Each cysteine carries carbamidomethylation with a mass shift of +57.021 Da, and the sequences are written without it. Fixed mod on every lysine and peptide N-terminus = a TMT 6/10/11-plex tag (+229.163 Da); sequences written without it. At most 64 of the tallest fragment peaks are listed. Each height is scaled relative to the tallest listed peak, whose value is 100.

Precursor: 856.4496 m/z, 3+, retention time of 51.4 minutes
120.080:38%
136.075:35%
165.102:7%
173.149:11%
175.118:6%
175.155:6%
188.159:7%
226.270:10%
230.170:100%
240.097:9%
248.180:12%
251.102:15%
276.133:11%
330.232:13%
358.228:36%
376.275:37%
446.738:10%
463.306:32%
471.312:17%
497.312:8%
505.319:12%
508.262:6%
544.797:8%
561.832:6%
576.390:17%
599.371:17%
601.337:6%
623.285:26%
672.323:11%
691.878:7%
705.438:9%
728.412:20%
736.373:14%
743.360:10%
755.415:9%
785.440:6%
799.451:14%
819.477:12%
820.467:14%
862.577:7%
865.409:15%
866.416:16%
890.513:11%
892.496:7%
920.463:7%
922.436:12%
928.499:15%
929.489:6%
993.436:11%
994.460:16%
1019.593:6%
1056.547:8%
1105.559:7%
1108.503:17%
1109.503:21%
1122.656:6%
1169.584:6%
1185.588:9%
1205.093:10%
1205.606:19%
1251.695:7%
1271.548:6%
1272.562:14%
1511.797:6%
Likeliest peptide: QLQEAEQEMEEMKEK (very strong, 99%)
Elemental formula: C100[13C]12H186N23[15N]3O37S2
Error: +1.7 ppm
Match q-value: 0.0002
Source protein: Golgin subfamily B member 1 (GOLGB1, Q14789)
Position in protein: 1663-1677
Species: Homo sapiens
Labelled peaks:
120.080:38% "unknown"
136.075:35% "unknown"
165.102:7% "unknown"
173.149:11% "unknown"
175.118:6% "unknown"
175.155:6% "unknown"
188.159:7% "unknown"
226.270:10% "unknown"
230.170:100% "intact tag"
240.097:9% "unknown"
248.180:12% "unknown"
251.102:15% "unknown"
276.133:11% "unknown"
330.232:13% "a1"
358.228:36% "b1"
376.275:37% "y1"
446.738:10% "unknown"
463.306:32% "unknown"
471.312:17% "b2"
497.312:8% "y4^2"
505.319:12% "y2"
508.262:6% "unknown"
544.797:8% "unknown"
561.832:6% "y5^2"
576.390:17% "unknown"
599.371:17% "b3"
601.337:6% "unknown"
623.285:26% "unknown"
672.323:11% "unknown"
691.878:7% "y7^2"
705.438:9% "unknown"
728.412:20% "b4"
736.373:14% "unknown"
743.360:10% "unknown"
755.415:9% "unknown"
785.440:6% "unknown"
799.451:14% "b5"
819.477:12% "unknown"
820.467:14% "unknown"
862.577:7% "y3"
865.409:15% "unknown"
866.416:16% "unknown"
890.513:11% "unknown"
892.496:7% "unknown"
920.463:7% "y11^2"
922.436:12% "unknown"
928.499:15% "b6"
929.489:6% "unknown"
993.436:11% "unknown"
994.460:16% "unknown"
1019.593:6% "unknown"
1056.547:8% "b7"
1105.559:7% "y14^2"
1108.503:17% "unknown"
1109.503:21% "unknown"
1122.656:6% "y5"
1169.584:6% "unknown"
1185.588:9% "b8"
1205.093:10% "unknown"
1205.606:19% "unknown"
1251.695:7% "y6"
1271.548:6% "unknown"
1272.562:14% "unknown"
1511.797:6% "y8"

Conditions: This one is from Homo sapiens. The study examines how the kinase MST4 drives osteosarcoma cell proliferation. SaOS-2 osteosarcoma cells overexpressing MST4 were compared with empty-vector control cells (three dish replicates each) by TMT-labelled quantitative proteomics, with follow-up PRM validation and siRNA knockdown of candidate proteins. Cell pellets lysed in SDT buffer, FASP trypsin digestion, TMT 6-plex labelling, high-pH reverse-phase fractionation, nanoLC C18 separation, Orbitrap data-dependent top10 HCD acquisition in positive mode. Digested with trypsin. Mass spectrometer Orbitrap Fusion, fragmentation HCD.